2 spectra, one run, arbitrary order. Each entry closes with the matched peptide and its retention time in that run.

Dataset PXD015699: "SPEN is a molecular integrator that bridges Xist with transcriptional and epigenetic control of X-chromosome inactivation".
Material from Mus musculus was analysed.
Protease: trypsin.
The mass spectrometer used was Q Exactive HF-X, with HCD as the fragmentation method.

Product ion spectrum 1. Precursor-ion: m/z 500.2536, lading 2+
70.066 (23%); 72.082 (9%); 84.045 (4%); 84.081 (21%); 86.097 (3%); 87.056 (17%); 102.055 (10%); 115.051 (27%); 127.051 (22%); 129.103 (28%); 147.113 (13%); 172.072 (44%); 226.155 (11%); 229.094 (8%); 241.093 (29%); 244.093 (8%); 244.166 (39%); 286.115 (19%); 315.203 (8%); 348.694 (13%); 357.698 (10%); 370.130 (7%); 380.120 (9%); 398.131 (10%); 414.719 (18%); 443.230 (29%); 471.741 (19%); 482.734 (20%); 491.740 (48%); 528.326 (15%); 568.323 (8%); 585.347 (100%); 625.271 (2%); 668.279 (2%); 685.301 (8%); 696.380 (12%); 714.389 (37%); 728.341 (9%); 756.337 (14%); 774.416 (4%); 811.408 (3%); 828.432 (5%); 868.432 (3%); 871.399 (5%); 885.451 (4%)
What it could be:
  GGGNEGGRAPK | very high, 99%
Peaks accounted for: 585.347 y6 | 491.740 precursor-NH3++ | 172.072 b3 | 244.166 y2 | 714.389 y7 | 443.230 y9++ | 129.103 y1-H2O | 115.051 b2 | 70.066 immonium P | 84.081 immonium K-NH3 | 286.115 b4 | 471.741 y10++ | 414.719 y8++ | 87.056 a2 | 528.326 y5 | 756.337 b9 | 147.113 y1 | 348.694 y7-H2O++ | 696.380 y7-H2O | 226.155 y2-H2O | 398.131 b5-NH3 | 102.055 immonium E | 357.698 y7++ | 728.341 a9 | 315.203 y3 | 229.094 internal GGN | 568.323 y6-NH3 | 244.093 internal NE | 685.301 b8 | 828.432 y8 | 885.451 y9 | 84.045 immonium E-H2O | 868.432 y9-NH3 | 811.408 y8-NH3 | 668.279 b8-NH3
RT: 19.8 min

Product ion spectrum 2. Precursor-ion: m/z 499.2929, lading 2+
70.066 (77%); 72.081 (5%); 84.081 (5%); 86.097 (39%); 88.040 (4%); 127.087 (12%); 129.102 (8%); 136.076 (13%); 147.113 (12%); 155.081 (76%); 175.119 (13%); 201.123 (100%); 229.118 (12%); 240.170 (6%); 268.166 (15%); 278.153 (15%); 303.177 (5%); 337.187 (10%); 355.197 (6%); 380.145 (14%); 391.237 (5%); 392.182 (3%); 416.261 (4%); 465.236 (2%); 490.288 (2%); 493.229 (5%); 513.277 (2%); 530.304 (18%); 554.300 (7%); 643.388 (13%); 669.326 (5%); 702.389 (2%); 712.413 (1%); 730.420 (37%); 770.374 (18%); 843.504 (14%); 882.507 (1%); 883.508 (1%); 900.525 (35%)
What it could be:
  PGLSINIQR | very high, 99%
Peaks accounted for: 201.123 internal LS | 70.066 immonium P | 155.081 b2 | 86.097 immonium L/I | 730.420 y6 | 900.525 y8 | 530.304 y4 | 268.166 b3 | 843.504 y7 | 643.388 y5 | 175.119 y1 | 127.087 a2 | 337.187 b4-H2O | 355.197 b4 | 240.170 a3 | 303.177 y2 | 416.261 y3 | 513.277 y4-NH3 | 490.288 precursor-H2O++ | 712.413 y6-H2O | 882.507 y8-H2O
RT: 72.2 min